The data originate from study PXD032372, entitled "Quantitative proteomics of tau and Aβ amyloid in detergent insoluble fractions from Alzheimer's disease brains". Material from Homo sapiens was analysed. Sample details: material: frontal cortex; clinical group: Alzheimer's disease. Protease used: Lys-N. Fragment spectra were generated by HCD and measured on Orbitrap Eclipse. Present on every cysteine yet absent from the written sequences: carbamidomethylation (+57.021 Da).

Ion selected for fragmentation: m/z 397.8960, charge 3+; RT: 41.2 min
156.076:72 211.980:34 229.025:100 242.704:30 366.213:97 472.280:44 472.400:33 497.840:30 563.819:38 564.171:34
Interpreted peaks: 156.076: y1 +H | 366.213: y3 +PI | 472.280: b4
Best hit: KLTEPASVPIH (confidence 90%)
Modified residues: none
Chemical formula: C54H90N14O16
Mass error: +0.2 ppm
Explained intensity: 42%
Cleavages seen: 3 of 10
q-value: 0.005
From protein: Rab3 GTPase-activating protein catalytic subunit (RAB3GAP1, Q15042)
Residues: 366-376
Measured neutral mass: 1190.666 Da
Residues the ladder does not order: K1-E4, P5-V8, P9-I10